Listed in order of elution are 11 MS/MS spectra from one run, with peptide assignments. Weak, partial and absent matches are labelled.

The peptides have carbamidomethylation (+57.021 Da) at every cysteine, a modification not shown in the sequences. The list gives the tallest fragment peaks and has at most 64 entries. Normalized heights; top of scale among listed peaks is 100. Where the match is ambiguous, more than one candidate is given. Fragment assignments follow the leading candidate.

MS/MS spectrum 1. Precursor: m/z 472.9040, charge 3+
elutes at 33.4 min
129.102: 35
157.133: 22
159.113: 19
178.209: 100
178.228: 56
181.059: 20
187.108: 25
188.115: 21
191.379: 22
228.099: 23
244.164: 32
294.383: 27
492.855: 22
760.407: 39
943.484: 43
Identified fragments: 943.484 is y8 | 129.102 is y1-H2O | 244.164 is y2 | 187.108 is b2 | 159.113 is a2
Peptide candidates:
1. VSSAEGAAK(gg)EEPK (confidence 90%)
Theoretical neutral mass: 1415.6892 Da
Precursor mass error: +0.7 ppm
Bond coverage: 3 of 12

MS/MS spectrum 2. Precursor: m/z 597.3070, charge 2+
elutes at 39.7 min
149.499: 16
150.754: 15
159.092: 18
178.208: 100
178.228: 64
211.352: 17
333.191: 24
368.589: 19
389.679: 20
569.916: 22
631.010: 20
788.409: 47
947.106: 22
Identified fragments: 788.409 is y7 | 333.191 is y2 | 159.092 is immonium W
Peptide candidates:
1. K(gg)YGNANVWK (confidence 90%)
Theoretical neutral mass: 1192.5989 Da
Precursor mass error: +0.5 ppm
Bond coverage: 2 of 8

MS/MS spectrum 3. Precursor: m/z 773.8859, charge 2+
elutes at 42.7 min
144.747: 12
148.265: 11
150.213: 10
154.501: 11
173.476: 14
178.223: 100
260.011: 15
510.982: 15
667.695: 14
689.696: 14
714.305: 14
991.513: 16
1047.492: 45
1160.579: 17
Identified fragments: 1047.492 is y9 | 1160.579 is y10
Peptide candidates:
1. SGK(gg)LGEQCEAVVR (confidence 60%)

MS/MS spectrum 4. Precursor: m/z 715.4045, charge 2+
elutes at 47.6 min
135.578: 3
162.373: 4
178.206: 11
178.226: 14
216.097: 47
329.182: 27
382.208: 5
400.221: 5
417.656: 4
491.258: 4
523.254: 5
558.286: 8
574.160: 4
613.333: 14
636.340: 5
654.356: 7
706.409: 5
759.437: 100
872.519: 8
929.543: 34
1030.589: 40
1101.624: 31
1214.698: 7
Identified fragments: 759.437 is y6 | 216.097 is b2 | 1030.589 is y9 | 929.543 is y8 | 1101.624 is y10 | 329.182 is b3 | 613.333 is internal PSSK(gg)V | 558.286 is b6 | 872.519 is y7 | 1214.698 is y11 | 400.221 is b4 | 382.208 is b4-H2O
Peptide candidates:
1. TNLATGIPSSK(gg)VK (confidence 95%)
Theoretical neutral mass: 1428.7936 Da
Precursor mass error: +0.6 ppm
Bond coverage: 6 of 12

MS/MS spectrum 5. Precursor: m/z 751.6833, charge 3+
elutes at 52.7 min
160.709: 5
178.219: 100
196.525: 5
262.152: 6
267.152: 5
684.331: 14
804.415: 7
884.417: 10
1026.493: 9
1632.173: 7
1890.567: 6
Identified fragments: 684.331 is y17+++ | 884.417 is y14++ | 804.415 is y13++
Peptide candidates:
1. DSPSVCSNLAAK(gg)HSFYNNK (confidence 45%)
2. DSPSVCSNLAAKHSFYNNK(gg) (confidence 15%)
The doubt is over which residue is modified.

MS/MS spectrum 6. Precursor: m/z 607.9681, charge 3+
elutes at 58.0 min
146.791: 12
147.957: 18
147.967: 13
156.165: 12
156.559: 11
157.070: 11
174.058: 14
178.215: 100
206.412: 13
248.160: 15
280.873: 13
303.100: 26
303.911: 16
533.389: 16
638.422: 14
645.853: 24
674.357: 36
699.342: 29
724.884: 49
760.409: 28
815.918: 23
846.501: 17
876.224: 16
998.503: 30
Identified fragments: 724.884 is y12++ | 674.357 is y11++ | 303.100 is b2 | 645.853 is y10++ | 815.918 is y14-H2O++ | 846.501 is y6 | 248.160 is y2 | 174.058 is b1
Peptide candidates:
1. (ac)-MEATGTDEVDKLK(gg)TK (confidence 55%)
2. (ac)-MEATGTDEVDK(gg)LKTK (confidence 40%)
The doubt is over which residue is modified.

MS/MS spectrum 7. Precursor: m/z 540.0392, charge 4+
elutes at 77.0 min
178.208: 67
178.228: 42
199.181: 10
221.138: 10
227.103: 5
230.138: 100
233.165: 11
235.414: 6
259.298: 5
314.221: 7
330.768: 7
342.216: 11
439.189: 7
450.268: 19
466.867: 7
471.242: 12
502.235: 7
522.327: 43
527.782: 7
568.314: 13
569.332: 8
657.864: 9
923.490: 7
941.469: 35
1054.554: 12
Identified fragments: 941.469 is y9 | 568.314 is b4 | 1054.554 is y10 | 471.242 is y9++ | 342.216 is b2 | 657.864 is y12++ | 569.332 is y5 | 527.782 is y10++ | 502.235 is internal PEFQ | 314.221 is a2
Peptide candidates:
1. K(gg)VPEFQFLIGDEAATHLK (confidence 90%)
Theoretical neutral mass: 2156.1266 Da
Precursor mass error: +0.5 ppm
Bond coverage: 6 of 17

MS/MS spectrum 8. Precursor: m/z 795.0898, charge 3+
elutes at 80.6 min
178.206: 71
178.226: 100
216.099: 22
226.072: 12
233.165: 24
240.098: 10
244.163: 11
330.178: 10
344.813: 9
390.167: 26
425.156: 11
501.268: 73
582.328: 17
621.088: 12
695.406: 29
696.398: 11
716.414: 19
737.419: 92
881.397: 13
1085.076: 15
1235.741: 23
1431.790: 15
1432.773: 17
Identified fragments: 737.419 is y7 | 695.406 is internal PLK(gg)EI | 390.167 is internal PEY | 216.099 is b2 | 716.414 is y12++ | 582.328 is internal PLK(gg)E | 881.397 is b7 | 244.163 is y2
Peptide candidates:
1. TNPEYIYAPLK(gg)EIPPADIPK (confidence 90%)
Theoretical neutral mass: 2382.2471 Da
Precursor mass error: +0.2 ppm
Bond coverage: 5 of 19

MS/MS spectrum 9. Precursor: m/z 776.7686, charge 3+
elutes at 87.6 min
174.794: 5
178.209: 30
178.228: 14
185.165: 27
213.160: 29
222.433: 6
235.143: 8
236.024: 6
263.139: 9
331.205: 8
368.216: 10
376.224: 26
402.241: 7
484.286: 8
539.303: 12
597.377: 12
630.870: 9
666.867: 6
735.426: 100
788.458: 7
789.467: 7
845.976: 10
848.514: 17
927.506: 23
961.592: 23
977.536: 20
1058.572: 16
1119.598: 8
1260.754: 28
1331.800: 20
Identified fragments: 735.426 is y6 | 213.160 is b2 | 1260.754 is y10 | 185.165 is a2 | 376.224 is b3 | 927.506 is y15++ | 961.592 is y8 | 1331.800 is y11 | 848.514 is y7 | 1058.572 is y17++ | 539.303 is y4 | 845.976 is b14++ | 368.216 is y6++ | 263.139 is internal YV | 630.870 is y10++ | 484.286 is internal LAGK(gg) | 235.143 is internal YV-CO | 402.241 is y3 | 788.458 is y13++
Peptide candidates:
1. VLYVYDMLAGK(gg)LIPVHQVR (confidence 99%)
Theoretical neutral mass: 2327.2824 Da
Precursor mass error: +0.7 ppm
Bond coverage: 12 of 18

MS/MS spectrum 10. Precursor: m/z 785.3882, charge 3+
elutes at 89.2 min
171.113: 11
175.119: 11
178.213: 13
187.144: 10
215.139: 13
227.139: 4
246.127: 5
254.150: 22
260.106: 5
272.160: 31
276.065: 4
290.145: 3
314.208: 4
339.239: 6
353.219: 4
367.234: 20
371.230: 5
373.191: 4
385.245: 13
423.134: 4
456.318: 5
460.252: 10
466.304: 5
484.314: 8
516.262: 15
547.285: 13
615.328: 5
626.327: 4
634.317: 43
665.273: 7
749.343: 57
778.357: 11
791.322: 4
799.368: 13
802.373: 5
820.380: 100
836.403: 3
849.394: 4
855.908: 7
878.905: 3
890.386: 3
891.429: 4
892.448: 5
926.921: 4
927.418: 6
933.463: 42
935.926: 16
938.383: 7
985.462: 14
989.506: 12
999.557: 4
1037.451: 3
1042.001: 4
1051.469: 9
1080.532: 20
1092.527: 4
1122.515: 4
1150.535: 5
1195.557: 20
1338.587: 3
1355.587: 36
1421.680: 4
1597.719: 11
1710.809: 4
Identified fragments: 820.380 is y8 | 749.343 is y7 | 634.317 is y6 | 933.463 is y9 | 1355.587 is y12 | 272.160 is b3 | 254.150 is b3-H2O | 1195.557 is y11 | 367.234 is b4-H2O | 1080.532 is y10 | 935.926 is y15++ | 516.262 is internal CLK(gg) | 985.462 is y16++ | 547.285 is y5 | 799.368 is y13++ | 215.139 is internal IT | 385.245 is b4 | 1597.719 is y13 | 175.119 is y1 | 171.113 is b2 | 460.252 is y4 | 187.144 is internal IT-CO | 484.314 is b5 | 665.273 is internal K(gg)CDF | 855.908 is y14++ | 927.418 is y15-NH3++ | 802.373 is y8-H2O | 260.106 is internal VC | 615.328 is internal VCLK(gg) | 466.304 is b5-H2O | 456.318 is a5 | 1042.001 is y17++ | 314.208 is internal TLV | 276.065 is internal CD | 1092.527 is y18++ | 423.134 is internal CDF | 1421.680 is b11 | 373.191 is internal LVC | 1710.809 is y14 | 626.327 is b6-H2O | 999.557 is b8 | 926.921 is y15-H2O++ | 290.145 is y2
Peptide candidates:
1. GITLVCLK(gg)CDFLADSSGLDR (confidence 99%)
Theoretical neutral mass: 2353.1406 Da
Precursor mass error: +0.9 ppm
Bond coverage: 17 of 19

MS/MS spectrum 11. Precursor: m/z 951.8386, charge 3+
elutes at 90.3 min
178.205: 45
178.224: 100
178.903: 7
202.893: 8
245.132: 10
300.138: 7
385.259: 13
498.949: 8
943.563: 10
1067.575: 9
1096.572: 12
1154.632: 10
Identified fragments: 385.259 is y3 | 245.132 is b2 | 1154.632 is y9 | 1067.575 is y19++
Peptide candidates:
1. IMLFTGGPPTQGPGM(ox)VVGDELK(gg)IPIR (confidence 55%)

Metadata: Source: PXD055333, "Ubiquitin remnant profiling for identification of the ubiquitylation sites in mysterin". The sample is from Homo sapiens. The sample: strain: HEK293T; material: cells; genotype: mysterin ATPase mutant (K2426A/K2775A) overexpression; extract: K-ε-GG ubiquitin remnant peptide enrichment. The digesting enzyme was trypsin. Instrument = Orbitrap Fusion Lumos; fragmentation = HCD.